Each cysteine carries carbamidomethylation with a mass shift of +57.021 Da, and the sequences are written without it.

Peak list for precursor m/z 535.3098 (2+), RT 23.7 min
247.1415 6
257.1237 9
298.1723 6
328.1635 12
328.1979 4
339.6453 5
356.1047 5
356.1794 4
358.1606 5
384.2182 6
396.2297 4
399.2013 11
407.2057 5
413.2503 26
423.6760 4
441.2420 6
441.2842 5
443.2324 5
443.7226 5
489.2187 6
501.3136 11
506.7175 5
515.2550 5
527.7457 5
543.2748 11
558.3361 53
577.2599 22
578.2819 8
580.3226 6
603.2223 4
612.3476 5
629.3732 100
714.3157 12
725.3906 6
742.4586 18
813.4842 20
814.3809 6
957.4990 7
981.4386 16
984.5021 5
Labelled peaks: 501.31 (y5), 558.34 (y6 +G), 629.37 (y7 +A), 742.46 (y8 +I), 813.48 (y9 +A), 257.12 (b3 +AGQ), 328.16 (b4 +A), 441.24 (b5 +I), 725.39 (b9), 328.20 (y3-NH3), 612.35 (y7-NH3), 413.25 (a5)
Match: AGQAIAGGVAVR (high)
Calculated mass: 1068.6040 Da; Precursor error: +1.0 ppm; Share of listed intensity explained: 58%; Bonds covered: 6 of 11; Protein's organism: Caulobacter vibrioides; Residues whose order the peaks leave open: A1-Q3, G8-V9, A10-R12

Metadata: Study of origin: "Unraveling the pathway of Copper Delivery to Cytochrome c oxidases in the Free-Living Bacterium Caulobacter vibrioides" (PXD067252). Source species: Caulobacter vibrioides NA1000. Recorded for this sample: strain: NA1000; material: whole cells. Protease: trypsin. Instrument of acquisition: timsTOF Pro.